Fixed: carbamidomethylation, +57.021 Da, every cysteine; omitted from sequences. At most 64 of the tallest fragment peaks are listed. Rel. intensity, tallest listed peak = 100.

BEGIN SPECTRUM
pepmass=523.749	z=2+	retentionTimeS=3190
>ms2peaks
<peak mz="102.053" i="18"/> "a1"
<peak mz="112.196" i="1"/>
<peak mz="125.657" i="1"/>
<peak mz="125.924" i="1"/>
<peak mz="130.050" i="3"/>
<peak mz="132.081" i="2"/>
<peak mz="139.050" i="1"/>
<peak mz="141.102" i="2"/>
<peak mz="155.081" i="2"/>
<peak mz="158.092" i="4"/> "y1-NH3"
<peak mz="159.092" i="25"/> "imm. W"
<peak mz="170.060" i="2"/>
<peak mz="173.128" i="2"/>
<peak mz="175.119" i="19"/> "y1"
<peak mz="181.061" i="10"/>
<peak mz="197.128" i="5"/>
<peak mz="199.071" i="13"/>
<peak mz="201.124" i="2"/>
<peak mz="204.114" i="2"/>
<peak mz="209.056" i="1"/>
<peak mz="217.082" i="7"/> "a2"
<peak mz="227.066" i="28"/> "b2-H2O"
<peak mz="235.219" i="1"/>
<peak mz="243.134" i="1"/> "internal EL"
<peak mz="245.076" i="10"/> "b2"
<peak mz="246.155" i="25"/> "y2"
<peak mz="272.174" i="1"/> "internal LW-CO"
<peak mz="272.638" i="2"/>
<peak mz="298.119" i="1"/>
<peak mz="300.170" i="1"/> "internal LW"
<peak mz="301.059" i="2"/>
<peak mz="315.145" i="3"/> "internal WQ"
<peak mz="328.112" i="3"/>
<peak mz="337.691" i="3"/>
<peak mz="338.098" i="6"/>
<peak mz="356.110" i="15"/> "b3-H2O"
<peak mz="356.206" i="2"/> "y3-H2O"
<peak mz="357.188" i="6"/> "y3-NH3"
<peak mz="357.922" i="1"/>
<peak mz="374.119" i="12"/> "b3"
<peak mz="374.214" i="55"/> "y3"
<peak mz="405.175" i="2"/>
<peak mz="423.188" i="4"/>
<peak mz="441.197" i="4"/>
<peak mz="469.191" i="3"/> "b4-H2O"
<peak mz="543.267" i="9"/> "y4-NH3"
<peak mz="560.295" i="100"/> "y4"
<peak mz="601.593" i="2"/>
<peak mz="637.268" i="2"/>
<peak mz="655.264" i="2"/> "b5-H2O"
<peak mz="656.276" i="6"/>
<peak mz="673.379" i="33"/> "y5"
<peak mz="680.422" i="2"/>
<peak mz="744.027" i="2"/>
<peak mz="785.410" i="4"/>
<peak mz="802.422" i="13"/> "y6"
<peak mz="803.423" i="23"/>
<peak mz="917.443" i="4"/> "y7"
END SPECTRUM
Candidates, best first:
1. EDELWQAR, probability 0.99
Chemical formula: C45H67N13O16
Cleavages seen: 7 of 7
Taxon: Drosophila melanogaster
Residues the ladder does not order: none

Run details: The sample derives from Drosophila melanogaster. Conditions of this sample: strain: w1118; material: sperm from seminal vesicles; time: 7 days old; medium: cornmeal medium. The peptides result from digestion with trypsin. Instrument | Q Exactive.